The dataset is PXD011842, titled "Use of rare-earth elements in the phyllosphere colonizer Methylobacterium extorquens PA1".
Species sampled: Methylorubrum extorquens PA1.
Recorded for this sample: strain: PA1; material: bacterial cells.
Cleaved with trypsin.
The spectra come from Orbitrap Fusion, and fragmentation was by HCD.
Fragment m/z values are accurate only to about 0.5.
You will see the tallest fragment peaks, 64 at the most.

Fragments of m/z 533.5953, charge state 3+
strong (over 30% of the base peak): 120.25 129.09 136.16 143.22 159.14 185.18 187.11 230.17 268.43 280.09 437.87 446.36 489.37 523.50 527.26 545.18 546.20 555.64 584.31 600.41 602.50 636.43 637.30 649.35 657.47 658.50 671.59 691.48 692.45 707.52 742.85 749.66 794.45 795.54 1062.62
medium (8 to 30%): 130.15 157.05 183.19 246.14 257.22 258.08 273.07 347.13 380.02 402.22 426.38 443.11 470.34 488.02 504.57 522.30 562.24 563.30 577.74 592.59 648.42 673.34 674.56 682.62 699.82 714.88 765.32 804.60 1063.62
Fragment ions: 246.14 = y2+; 522.30 = y4+; 765.32 = y6+; 1062.62 = y9+; 600.41 = y10++; 671.59 = y12++; 258.08 = b2+; 157.05 = y1-H2O+; 230.17 = a2+; 120.25 = imm(F); 159.14 = imm(W); 1063.62 = y9+ M+1
Suggested sequence: AWAAHPTVQDFEAR (99%)
PTMs: none
Calculated monoisotopic mass: 1597.7637 Da
Precursor error: +0.2 ppm
Bonds covered: 6 of 13
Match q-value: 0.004